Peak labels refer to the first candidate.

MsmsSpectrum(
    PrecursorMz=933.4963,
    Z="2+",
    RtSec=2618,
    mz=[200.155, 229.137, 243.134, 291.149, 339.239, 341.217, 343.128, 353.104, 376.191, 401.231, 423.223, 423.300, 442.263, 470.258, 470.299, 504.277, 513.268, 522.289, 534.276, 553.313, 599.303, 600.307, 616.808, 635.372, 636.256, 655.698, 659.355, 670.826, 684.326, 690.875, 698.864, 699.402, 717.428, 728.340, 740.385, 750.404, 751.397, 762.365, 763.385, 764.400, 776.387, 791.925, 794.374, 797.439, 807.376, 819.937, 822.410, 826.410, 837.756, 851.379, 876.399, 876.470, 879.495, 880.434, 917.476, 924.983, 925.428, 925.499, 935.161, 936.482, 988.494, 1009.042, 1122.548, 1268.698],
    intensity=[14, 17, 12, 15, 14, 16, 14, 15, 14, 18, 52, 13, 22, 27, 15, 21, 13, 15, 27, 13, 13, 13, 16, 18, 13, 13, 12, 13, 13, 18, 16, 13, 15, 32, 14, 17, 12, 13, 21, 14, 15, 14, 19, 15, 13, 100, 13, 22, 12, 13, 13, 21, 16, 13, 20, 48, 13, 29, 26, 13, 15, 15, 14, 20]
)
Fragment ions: 819.937 [y13++], 423.223 [y3+], 924.983 [precursor-NH3++], 728.340 [b6+], 470.258 [b4+], 442.263 [a4+], 763.385 [y12++], 876.470 [y14++], 504.277 [y4-H2O+], 635.372 [y5+], 750.404 [y6+], 341.217 [b3+], 698.864 [y11++], 988.494 [b8+], 522.289 [y4+], 599.303 [b5+]
Match: NILEEEFIKDLVFEK
How sure: high, 99%
Modified residues: none; Elemental formula: C87H136N18O27; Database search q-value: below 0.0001; Precursor neutral mass: 1864.978 Da; Residues the ladder does not order: F7-I8, F13-K15

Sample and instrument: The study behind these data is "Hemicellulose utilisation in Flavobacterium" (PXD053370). Derived from Flavobacterium sp. F52. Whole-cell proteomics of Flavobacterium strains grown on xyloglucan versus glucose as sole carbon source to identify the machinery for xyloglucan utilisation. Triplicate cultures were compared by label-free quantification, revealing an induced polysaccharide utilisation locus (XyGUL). Recorded for this sample: strain: DSM2064 (UW101); material: whole cells; medium: minimal A medium with glucose. Digestion was done with trypsin. Note that the instrument was Orbitrap Fusion.